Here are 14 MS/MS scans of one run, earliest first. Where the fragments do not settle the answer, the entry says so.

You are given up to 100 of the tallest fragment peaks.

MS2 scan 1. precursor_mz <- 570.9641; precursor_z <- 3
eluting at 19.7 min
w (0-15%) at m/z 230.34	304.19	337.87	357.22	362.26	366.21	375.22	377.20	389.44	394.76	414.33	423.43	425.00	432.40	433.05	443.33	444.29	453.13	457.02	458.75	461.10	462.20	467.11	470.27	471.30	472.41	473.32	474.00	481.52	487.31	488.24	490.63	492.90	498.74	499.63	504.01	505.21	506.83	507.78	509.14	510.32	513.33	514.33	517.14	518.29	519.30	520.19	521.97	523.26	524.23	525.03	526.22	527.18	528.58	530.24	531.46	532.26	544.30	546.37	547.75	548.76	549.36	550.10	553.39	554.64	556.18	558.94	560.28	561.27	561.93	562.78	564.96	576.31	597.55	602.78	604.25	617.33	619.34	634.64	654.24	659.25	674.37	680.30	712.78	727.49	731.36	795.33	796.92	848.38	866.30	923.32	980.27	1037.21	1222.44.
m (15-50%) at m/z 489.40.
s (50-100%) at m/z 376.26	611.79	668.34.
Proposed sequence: (tmt)-ATS(ph)PEAGGGGGALK(tmt)
Est. probability: 0.80
Could also be: (tmt)-AT(ph)SPEAGGGGGALK(tmt) 0.15
Assignments (best match):
ion	m/z
b(12)^2	611.79
b(13)^2	668.34
y(1)	376.26
y(2)	489.40
b(11)^2	576.31
y(3)	560.28
b(10)^2	547.75
parent-H2O^3	564.96
y(8)^2	423.43
b(12)-H2O^2	602.78
y(4)	617.33
b(6)	866.30
b(9)^2	519.30
y(9)^2	458.75
y(1)+i	377.20
b(5)	795.33
b(13)-H2O^2	659.25
y(5)	674.37
b(13)-H3PO4^2	619.34
b(6)-H2O	848.38
y(7)^2	394.76
y(10)^2	523.26
y(6)^2	366.21
y(3)+i	561.27

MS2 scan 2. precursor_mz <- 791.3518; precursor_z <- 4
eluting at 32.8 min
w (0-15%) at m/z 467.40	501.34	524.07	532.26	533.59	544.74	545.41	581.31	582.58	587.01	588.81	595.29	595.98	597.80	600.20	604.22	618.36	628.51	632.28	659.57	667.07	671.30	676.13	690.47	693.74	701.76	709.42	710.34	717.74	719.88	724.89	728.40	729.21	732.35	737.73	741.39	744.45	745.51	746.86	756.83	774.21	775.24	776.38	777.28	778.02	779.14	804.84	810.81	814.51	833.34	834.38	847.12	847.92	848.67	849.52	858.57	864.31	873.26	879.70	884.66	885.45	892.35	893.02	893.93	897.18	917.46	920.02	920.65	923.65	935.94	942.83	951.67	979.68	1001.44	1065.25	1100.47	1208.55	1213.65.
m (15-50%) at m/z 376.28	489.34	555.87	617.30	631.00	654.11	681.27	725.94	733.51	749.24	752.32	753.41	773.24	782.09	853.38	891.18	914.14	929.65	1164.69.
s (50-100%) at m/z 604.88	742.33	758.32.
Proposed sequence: (tmt)-MAEESSS(ph)SSSSSS(ph)PTAATSQQQQLK(tmt)
Est. probability: 0.10
Could also be: (tmt)-MAEESSS(ph)SSSS(ph)SSPTAATSQQQQLK(tmt) 0.10; (tmt)-MAEESS(ph)SSSSSSS(ph)PTAATSQQQQLK(tmt) 0.05; (tmt)-MAEESS(ph)SSSSS(ph)SSPTAATSQQQQLK(tmt) 0.05; something unlisted 0.70
Assignments (best match):
ion	m/z
y(1)	376.28
y(2)	489.34
y(3)	617.30
y(9)^2	631.00
y(4)	745.51
b(8)-H2O	1100.47
y(16)^2	979.68
y(15)^2	935.94
b(12)-H2O^2	724.89
y(4)-NH3	728.40
b(6)	864.31
y(6)	1001.44
y(3)+i	618.36

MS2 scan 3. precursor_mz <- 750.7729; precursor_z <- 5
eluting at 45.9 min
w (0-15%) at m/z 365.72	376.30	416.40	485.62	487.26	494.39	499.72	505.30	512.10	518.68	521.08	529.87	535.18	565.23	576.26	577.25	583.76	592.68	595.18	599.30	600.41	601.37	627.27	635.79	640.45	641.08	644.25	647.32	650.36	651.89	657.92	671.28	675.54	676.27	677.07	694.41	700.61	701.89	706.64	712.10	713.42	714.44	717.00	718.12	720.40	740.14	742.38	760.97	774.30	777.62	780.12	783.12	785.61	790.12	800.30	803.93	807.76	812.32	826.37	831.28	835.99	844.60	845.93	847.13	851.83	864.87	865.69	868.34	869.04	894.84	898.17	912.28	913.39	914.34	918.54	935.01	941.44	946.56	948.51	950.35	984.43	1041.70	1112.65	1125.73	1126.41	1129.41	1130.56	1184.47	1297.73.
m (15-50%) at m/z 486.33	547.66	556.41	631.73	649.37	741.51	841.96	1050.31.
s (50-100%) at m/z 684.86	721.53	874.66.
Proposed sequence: (tmt)-EELQANGSAPAADK(tmt)EEPAAAGSGAAS(ph)PSAAEK(tmt)
Est. probability: 0.95
Assignments:
ion	m/z
y(23)^3	874.66
b(12)^2	684.86
y(17)-H3PO4^2 or y(23)-H3PO4^3	841.96
b(11)^2	649.37
y(8)-H3PO4^2 or b(7)^2	486.33
b(16)^2	1050.31
y(2)	505.30
y(3)	576.26
y(16)-H3PO4^2	777.62
b(11)	1297.73
y(12)^2	671.28
y(1)	376.30
b(9)	1129.41
b(5)	800.30
b(9)+i	1130.56
y(4)	647.32

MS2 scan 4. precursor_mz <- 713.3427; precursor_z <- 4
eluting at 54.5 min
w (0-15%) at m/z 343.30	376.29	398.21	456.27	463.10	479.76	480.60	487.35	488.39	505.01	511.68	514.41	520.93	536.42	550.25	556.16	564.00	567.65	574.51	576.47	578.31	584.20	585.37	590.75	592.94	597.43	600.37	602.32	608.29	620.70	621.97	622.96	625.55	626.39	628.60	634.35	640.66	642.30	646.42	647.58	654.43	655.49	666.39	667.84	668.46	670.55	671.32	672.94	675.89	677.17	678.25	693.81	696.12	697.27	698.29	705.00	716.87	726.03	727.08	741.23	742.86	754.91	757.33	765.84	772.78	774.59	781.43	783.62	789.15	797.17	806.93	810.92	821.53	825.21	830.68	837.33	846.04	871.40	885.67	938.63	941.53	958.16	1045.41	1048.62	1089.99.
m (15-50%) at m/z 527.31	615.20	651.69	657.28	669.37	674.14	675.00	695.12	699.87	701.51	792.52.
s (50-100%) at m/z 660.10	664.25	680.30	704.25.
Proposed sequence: (tmt)-IPSTENSSQEIS(ph)VEERT(ph)PTK(tmt)
Est. probability: 0.70
Could also be: (tmt)-IPSTENSSQEIS(ph)VEERTPT(ph)K(tmt) 0.25
Assignments (best match):
ion	m/z
b(10)^2	651.69
y(4)-H3PO4	657.28
b(3)	527.31
b(1)	343.30
y(7)^2	585.37
y(10)-H3PO4^2	726.03
b(12)-H3PO4^2 or y(17)-H3PO4^3	742.86
y(1)	376.29
y(3)	574.51
b(5)	757.33
b(17)-H3PO4^2	1089.99
b(6)	871.40
b(8)	1045.41

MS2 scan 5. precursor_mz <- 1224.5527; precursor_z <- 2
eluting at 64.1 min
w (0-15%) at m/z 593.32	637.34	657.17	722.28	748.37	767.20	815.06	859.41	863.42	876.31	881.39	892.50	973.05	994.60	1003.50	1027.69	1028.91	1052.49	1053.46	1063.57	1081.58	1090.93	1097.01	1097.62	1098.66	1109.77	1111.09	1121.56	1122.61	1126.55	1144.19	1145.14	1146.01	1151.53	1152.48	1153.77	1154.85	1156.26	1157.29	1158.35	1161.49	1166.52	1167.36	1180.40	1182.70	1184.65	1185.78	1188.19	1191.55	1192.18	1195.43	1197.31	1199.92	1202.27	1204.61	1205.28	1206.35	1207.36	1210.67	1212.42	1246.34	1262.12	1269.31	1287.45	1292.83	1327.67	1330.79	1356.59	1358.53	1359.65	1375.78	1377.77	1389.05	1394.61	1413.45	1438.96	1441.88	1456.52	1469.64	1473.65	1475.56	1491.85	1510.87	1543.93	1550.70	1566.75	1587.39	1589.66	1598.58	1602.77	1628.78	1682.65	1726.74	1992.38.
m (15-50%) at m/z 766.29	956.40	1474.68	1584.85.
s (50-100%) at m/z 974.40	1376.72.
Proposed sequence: (tmt)-DTFEHDPSES(ph)IDEFNK(tmt)
Est. probability: 0.60
Could also be: (tmt)-DTFEHDPS(ph)ESIDEFNK(tmt) 0.35
Assignments (best match):
ion	m/z
b(6)	974.40
y(10)-H3PO4	1376.72
y(10)	1474.68
b(6)-H2O	956.40
b(12)-H3PO4	1584.85
y(4)	766.29
b(4)	722.28
y(10)-H3PO4+i	1377.77
y(7)-H3PO4	1063.57
b(9)	1287.45
b(5)	859.41
y(7)	1161.49
y(12)-H3PO4	1628.78
y(4)-H2O	748.37
b(10)-H3PO4	1356.59
y(10)+i	1475.56
y(5)	881.39
y(3)	637.34
b(7)-H2O	1053.46
y(4)+i	767.20
b(12)	1682.65
y(12)	1726.74
y(6)	994.60
y(10)-H2O	1456.52
y(11)	1589.66
b(3)	593.32
y(5)-H2O	863.42
b(11)-H3PO4	1469.64

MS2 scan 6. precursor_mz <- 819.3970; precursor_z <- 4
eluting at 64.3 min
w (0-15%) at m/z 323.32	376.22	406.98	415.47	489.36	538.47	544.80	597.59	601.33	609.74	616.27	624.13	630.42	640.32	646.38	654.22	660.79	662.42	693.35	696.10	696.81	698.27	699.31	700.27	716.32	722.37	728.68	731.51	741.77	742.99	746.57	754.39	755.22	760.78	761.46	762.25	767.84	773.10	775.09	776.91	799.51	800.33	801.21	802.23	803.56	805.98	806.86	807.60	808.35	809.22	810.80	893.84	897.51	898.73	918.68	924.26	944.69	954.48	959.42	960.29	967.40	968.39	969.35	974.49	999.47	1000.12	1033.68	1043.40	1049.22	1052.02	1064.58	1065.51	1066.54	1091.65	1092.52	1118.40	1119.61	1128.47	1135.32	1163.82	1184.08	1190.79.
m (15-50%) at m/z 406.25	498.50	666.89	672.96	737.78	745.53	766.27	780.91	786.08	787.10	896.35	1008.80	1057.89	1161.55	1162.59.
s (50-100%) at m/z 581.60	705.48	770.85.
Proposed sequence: (tmt)-SATRPS(ph)PS(ph)PERSSTGPEPPAPTPLLAER
Est. probability: 0.40
Could also be: (tmt)-SATRPS(ph)PSPERSS(ph)TGPEPPAPTPLLAER 0.10; (tmt)-SATRPS(ph)PSPERS(ph)STGPEPPAPTPLLAER 0.10; (tmt)-SATRPS(ph)PSPERSST(ph)GPEPPAPTPLLAER 0.10; something unlisted 0.30
Assignments (best match):
ion	m/z
y(11)^2	581.60
b(17)^3	705.48
b(17)^2	1057.89
b(17)-H3PO4^3	672.96
b(17)-H3PO4^2	1008.80
y(11)	1161.55
y(8)	896.35
b(18)^3 or b(19)-H3PO4^3	737.78
b(6)-H3PO4^2	406.25
y(8)+i	897.51
y(9)	967.40
y(10)	1064.58
b(8)-H3PO4^2	538.47
y(9)+i	968.39
b(3)	489.36
y(10)+i	1065.51
y(6)	698.27
y(7)	799.51
y(5)	601.33

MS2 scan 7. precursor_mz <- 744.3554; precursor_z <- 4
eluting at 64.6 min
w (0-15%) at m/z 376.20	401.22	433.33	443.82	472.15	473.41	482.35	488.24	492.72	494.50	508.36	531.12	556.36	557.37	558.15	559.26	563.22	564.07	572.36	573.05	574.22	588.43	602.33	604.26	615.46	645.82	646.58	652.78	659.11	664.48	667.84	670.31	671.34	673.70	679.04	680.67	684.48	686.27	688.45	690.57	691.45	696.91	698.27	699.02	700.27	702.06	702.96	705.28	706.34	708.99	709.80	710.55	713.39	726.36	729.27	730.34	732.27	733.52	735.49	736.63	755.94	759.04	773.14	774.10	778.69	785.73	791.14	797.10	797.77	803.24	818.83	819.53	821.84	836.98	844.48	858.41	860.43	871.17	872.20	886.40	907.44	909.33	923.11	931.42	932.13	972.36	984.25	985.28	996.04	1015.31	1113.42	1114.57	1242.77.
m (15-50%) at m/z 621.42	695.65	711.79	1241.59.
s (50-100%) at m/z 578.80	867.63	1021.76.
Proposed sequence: (tmt)-EES(ph)SELEQPFAQDTSSVGPDRK(tmt)
Est. probability: 0.50
Could also be: (tmt)-EESS(ph)ELEQPFAQDTSSVGPDRK(tmt) 0.45
Assignments (best match):
ion	m/z
y(14)^2	867.63
y(14)^3	578.80
y(15)^3 or b(8)^2	621.42
b(8)	1241.59
b(6)	984.25
b(5)	871.17
y(15)-H2O^3	615.46
b(7)^2 or b(3)-H3PO4	557.37
y(4)-H2O	726.36
y(11)^2	709.80
b(7)	1113.42
y(10)^2	645.82
b(7)-H3PO4^2	508.36
y(1)	376.20
b(6)-H3PO4	886.40
b(6)+i	985.28
b(5)+i	872.20
b(7)+i	1114.57
b(8)+i	1242.77
b(2)	488.24

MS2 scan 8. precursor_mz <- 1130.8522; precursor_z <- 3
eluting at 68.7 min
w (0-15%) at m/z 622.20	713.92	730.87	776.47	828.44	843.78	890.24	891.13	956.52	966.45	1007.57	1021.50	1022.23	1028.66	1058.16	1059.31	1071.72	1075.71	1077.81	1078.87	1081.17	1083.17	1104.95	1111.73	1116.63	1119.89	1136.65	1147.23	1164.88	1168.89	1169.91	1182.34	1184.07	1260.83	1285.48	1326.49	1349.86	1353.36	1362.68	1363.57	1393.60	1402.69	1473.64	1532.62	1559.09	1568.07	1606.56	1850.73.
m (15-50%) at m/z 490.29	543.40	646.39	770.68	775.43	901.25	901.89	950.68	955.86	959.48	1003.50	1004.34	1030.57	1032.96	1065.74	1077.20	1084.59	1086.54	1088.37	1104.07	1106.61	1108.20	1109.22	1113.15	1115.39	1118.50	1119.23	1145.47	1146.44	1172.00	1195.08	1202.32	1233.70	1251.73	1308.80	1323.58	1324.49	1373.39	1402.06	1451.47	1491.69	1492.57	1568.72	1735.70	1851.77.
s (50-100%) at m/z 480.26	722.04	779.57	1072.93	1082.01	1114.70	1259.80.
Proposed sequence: (tmt)-SLGK(tmt)DGS(ph)LEDDEDEEDDLDEGVGGK(tmt)
Est. probability: 0.70
Could also be: (tmt)-S(ph)LGK(tmt)DGSLEDDEDEEDDLDEGVGGK(tmt) 0.30
Assignments (best match):
ion	m/z
b(5)^2	480.26
b(11)-H3PO4^2	779.57
b(19)-H3PO4^2	1259.80
b(10)-H3PO4^2	722.04
b(20)-H3PO4^2	1324.49
b(16)-H3PO4^2	1088.37
b(13)-H3PO4^2	901.25
b(17)-H3PO4^2	1145.47
y(6)	775.43
y(9)	1118.50
y(3)	490.29
b(15)-H3PO4^2	1030.57
b(5)	959.48
b(19)^2	1308.80
y(10)	1233.70
y(14)	1735.70
b(20)^2	1373.39
y(8)	1003.50
b(22)-H3PO4^2 or b(21)^2	1402.06
b(18)-H3PO4^2	1202.32
b(22)^2	1451.47
b(7)-H3PO4^2	543.40
y(5)	646.39
y(12)	1491.69
b(13)^2	950.68
y(6)+i	776.47
y(7)	890.24
y(15)	1850.73
b(11)^2	828.44
y(13)	1606.56
y(11)	1362.68

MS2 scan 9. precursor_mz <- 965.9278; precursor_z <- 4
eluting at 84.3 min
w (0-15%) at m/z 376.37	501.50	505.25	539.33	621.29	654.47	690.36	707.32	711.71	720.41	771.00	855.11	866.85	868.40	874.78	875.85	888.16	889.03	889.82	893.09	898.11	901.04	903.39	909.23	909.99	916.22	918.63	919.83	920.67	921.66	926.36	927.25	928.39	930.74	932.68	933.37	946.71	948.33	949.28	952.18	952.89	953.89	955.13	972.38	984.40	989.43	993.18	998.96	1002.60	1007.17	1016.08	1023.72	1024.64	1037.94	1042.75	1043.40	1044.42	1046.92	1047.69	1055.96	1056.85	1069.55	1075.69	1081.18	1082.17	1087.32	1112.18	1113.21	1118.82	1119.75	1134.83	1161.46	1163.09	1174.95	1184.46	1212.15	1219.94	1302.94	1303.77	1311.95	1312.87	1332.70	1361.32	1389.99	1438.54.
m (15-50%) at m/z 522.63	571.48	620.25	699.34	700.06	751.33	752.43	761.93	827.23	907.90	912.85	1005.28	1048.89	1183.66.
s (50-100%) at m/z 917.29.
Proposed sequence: (tmt)-C(cam)DDSPRT(ph)PSNTPSAEADWS(ph)PGLELHPDYK(tmt)
Est. probability: 0.35
Could also be: (tmt)-C(cam)DDSPRTPS(ph)NTPSAEADWS(ph)PGLELHPDYK(tmt) 0.15; (tmt)-C(cam)DDSPRTPSNT(ph)PSAEADWS(ph)PGLELHPDYK(tmt) 0.15; (tmt)-C(cam)DDS(ph)PRTPSNTPSAEADWS(ph)PGLELHPDYK(tmt) 0.10; something unlisted 0.25
Assignments (best match):
ion	m/z
y(4)	751.33
y(10)^2	699.34
b(3)	620.25
b(19)-H3PO4^2	1183.66
y(4)+i	752.43
b(7)^2	571.48
b(17)^2	1055.96
y(21)^2 or y(22)-H3PO4^2	1311.95
y(2)	539.33
y(3)	654.47
b(7)-H3PO4	1043.40
b(10)^2	720.41
b(2)	505.25
b(3)+i	621.29
b(17)-H3PO4^2	1007.17
b(7)-H3PO4+i	1044.42
b(4)	707.32

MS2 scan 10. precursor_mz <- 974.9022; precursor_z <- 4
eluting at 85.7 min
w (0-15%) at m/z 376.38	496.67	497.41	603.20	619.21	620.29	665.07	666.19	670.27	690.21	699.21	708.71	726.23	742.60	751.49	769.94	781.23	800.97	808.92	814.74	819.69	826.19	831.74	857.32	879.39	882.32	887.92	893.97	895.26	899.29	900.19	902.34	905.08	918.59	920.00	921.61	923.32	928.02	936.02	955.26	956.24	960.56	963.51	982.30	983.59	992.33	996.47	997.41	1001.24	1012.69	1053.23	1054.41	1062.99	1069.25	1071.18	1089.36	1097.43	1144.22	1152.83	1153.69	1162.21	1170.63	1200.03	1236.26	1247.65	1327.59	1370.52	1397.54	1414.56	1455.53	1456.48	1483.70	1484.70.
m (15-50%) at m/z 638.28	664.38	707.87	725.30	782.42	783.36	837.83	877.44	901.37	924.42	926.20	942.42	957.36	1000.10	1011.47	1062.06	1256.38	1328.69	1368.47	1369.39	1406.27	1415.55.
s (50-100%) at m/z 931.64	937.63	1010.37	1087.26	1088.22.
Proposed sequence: (tmt)-GSTYSPTSPGYSPTSPTY(ph)SLTSPAISPDDS(ph)DEEN
Est. probability: 0.35
Could also be: (tmt)-GSTYSPTSPGYSPTS(ph)PTYSLTSPAIS(ph)PDDSDEEN 0.15; (tmt)-GSTYSPTSPGYSPTSPTYSLTSPAIS(ph)PDDS(ph)DEEN 0.15; (tmt)-GSTYSPTSPGYSPTSPTYSLTS(ph)PAIS(ph)PDDSDEEN 0.10; something unlisted 0.25
Assignments (best match):
ion	m/z
y(9)	1087.26
b(8)	1010.37
y(9)+i	1088.22
b(8)+i	1011.47
b(5)	725.30
y(8)	1000.10
y(12)	1368.47
b(18)-H2O^2	1062.06
b(4)	638.28
b(12)+i	1415.55
b(12)	1414.56
b(18)^2	1071.18
b(11)	1327.59
b(5)+i	726.23
b(7)	923.32
y(8)+i	1001.24
y(6)-H3PO4	690.21
y(13)	1455.53
b(4)-H2O	620.29
a(13)	1483.70
y(9)-H2O	1069.25
y(13)+i	1456.48
y(8)-H2O	982.30

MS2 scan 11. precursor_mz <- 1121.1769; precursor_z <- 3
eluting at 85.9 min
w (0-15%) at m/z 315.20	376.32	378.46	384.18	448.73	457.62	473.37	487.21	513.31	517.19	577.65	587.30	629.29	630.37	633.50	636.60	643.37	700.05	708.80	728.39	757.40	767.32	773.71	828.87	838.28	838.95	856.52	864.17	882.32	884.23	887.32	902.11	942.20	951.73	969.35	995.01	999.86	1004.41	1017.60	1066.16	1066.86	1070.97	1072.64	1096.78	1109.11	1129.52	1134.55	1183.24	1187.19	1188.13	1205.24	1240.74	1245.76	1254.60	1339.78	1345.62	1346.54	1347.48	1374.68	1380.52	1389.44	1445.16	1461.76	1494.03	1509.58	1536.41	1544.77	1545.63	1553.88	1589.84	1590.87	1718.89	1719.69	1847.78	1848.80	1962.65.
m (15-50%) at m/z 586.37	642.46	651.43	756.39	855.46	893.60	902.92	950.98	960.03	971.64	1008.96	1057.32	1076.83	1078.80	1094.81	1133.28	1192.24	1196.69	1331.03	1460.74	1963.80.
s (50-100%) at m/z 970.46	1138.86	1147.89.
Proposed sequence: (tmt)-GSLVGLVDYPDDEEEDEEEESS(ph)PRK(tmt)
Est. probability: 0.85
Could also be: (tmt)-GSLVGLVDYPDDEEEDEEEES(ph)SPRK(tmt) 0.10
Assignments (best match):
ion	m/z
b(8)	970.46
y(17)-H3PO4^2	1147.89
b(8)+i	971.64
y(17)^2	1196.69
b(6)	756.39
y(9)-H3PO4^2	651.43
y(14)-H3PO4^2	960.03
y(14)^2	1008.96
b(7)	855.46
y(15)-H2O^2	1057.32
b(12)	1460.74
b(4)	586.37
b(11)	1345.62
y(3)	629.29
b(12)+i	1461.76
b(24)^2	1494.03
b(11)+i	1346.54
y(13)^2	951.73
b(3)	487.21
y(21)-H3PO4^2	1339.78
y(10)-H3PO4^2	708.80
y(15)^2	1066.86
b(6)+i	757.40
y(1)	376.32
b(7)+i	856.52
b(13)	1589.84
b(13)+i	1590.87
b(14)	1718.89
b(15)+i	1848.80
b(4)+i	587.30
y(3)+i	630.37
a(6)	728.39
y(3)^2	315.20
b(15)	1847.78
y(6)-H3PO4^2	457.62
y(14)-H2O^2	999.86
y(12)^2	887.32

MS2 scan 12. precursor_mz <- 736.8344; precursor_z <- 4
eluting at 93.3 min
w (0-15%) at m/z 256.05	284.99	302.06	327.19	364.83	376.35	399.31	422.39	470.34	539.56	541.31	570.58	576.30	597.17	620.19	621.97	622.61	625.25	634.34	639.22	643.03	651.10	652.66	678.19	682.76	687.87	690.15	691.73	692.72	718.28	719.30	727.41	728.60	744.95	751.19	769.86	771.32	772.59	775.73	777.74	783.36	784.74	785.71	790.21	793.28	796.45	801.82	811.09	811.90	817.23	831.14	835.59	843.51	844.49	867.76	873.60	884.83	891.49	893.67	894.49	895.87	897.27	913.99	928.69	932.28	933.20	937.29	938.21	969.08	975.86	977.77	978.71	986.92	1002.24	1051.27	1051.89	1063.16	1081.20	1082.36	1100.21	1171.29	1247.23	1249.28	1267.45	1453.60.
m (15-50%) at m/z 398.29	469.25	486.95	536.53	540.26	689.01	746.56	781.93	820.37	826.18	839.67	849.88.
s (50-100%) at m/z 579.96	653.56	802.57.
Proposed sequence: (ac)-AAAAAAAGDS(ph)DSWDADAFSVEDPVRK(tmt)
Est. probability: 0.90
Could also be: (ac)-AAAAAAAGDSDS(ph)WDADAFSVEDPVRK(tmt) 0.10
Assignments (best match):
ion	m/z
y(9)^2	653.56
y(8)^2	579.96
y(19)^3	802.57
y(7)^2	536.53
y(13)^2	839.67
b(17)^2	820.37
y(11)^2	746.56
y(6)^2	486.95
y(10)^2	689.01
b(6)	469.25
y(20)^3	826.18
b(7)	540.26
y(12)^2	781.93
y(21)^3	849.88
b(5)	398.29
y(4)^2	364.83
y(22)^3	873.60
y(19)-H2O^3	796.45
y(5)^2	422.39
b(15)^2	727.41
b(18)^2	893.67
b(4)	327.19
b(14)^2	691.73
y(18)^3	783.36
b(7)+i	541.31
b(8)	597.17
b(13)^2	634.34
b(6)+i	470.34
y(5)	843.51
b(20)^2	986.92
b(13)-H2O^2	625.25
b(14)-H2O^2	682.76
b(17)-H3PO4^2	771.32
b(3)	256.05
b(18)-H2O^2	884.83
y(5)+i	844.49
b(15)	1453.60
b(13)	1267.45
b(5)+i	399.31

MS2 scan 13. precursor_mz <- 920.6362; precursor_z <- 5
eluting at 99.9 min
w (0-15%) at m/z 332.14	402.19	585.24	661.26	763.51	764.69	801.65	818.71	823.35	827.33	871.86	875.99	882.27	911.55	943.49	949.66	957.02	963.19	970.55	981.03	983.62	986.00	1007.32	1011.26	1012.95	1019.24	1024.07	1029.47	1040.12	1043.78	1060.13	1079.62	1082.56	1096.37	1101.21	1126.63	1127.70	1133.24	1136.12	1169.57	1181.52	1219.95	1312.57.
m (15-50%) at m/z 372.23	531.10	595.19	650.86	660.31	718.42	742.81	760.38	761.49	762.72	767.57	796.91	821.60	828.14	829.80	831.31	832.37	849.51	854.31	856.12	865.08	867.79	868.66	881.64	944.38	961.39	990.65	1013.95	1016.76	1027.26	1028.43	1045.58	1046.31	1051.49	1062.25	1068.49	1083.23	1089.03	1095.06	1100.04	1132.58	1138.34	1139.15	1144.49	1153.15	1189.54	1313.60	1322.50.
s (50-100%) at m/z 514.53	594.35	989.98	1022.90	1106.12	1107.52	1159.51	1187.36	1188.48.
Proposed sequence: (tmt)-AAPPPPALTPDS(ph)QTVDS(ph)SC(cam)K(tmt)TPEVSFLPEEATEEAGVR
Est. probability: 0.15
Could also be: (tmt)-AAPPPPALTPDS(ph)QTVDSSC(cam)K(tmt)T(ph)PEVSFLPEEATEEAGVR 0.15; (tmt)-AAPPPPALTPDS(ph)QTVDSS(ph)C(cam)K(tmt)TPEVSFLPEEATEEAGVR 0.10; (tmt)-AAPPPPALTPDS(ph)QTVDSSC(cam)K(tmt)TPEVS(ph)FLPEEATEEAGVR 0.05; something unlisted 0.55
Assignments (best match):
ion	m/z
y(11)	1187.36
y(19)^2	1159.51
y(11)^2	594.35
y(11)+i	1188.48
y(7)	761.49
y(8)	832.37
y(9)	961.39
b(7)	831.31
y(6)	660.31
y(5)	531.10
b(2)	372.23
b(6)	760.38
b(9)	1045.58
y(4)	402.19
y(6)+i	661.26

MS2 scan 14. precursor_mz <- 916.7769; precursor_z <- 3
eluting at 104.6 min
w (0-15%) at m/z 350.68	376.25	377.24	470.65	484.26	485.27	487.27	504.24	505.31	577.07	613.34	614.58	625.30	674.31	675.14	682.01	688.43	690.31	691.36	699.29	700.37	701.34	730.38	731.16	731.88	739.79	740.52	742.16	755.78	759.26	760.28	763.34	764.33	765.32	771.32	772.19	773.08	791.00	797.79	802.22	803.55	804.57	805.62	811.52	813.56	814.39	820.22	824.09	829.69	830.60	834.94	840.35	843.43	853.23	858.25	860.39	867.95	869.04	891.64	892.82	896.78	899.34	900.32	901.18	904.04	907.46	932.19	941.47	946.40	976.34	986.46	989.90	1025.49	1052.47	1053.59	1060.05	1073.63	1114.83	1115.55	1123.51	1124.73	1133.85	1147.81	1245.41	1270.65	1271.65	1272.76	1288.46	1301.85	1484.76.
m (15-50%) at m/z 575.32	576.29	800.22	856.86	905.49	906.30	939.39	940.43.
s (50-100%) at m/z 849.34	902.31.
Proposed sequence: (tmt)-RGS(ph)S(ph)GSVDETLFALPAASEPVIR
Est. probability: 0.20
Could also be: (tmt)-RGS(ph)SGS(ph)VDETLFALPAASEPVIR 0.20; (tmt)-RGSSGS(ph)VDET(ph)LFALPAASEPVIR 0.20; (tmt)-RGSS(ph)GS(ph)VDETLFALPAASEPVIR 0.20; something unlisted 0.20
Assignments (best match):
ion	m/z
b(13)^2	849.34
y(9)	939.39
b(14)^2	905.49
b(14)-H3PO4^2 or y(16)-NH3^2	856.86
b(13)-H3PO4^2	800.22
b(12)^2	813.56
y(6)	700.37
b(4)-H2O	759.26
y(10)	1052.47
y(4)	484.26
b(11)^2	739.79
b(12)-H3PO4^2	764.33
y(7)	771.32
y(11)	1123.51
y(6)+i	701.34
y(4)+i	485.27

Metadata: The biological material was derived from Homo sapiens. The study examines how short (3 h) amino acid withdrawal remodels the phosphoproteome of cytosolic and nuclear fractions of HEK293T cells. Fractionated samples from fed and starved cells were combined by TMT labelling, enriched for phosphopeptides and split into high-pH fractions. Experimental condition: strain: HEK293T; material: cells; extract: phosphopeptide enrichment (Fe-NTA); fraction: 4. Peptides were generated by digestion with trypsin. Peptides were fragmented with CID and the spectra were recorded on Orbitrap Fusion Lumos. Expect fragment mass errors of up to 0.5 m/z.